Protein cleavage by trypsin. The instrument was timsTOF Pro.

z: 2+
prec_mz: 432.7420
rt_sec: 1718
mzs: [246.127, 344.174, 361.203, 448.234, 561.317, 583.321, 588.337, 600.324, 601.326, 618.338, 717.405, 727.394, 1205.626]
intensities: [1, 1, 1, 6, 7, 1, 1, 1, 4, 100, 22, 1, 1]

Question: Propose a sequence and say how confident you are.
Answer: FVGLSWR 99%

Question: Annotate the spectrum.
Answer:
y2-NH3 344.174
y2 361.203
y3 448.234
y4 561.317
y5-H2O 600.324
y5 618.338
y6 717.405

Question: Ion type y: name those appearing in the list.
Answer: y2, y3, y4, y5 and y6.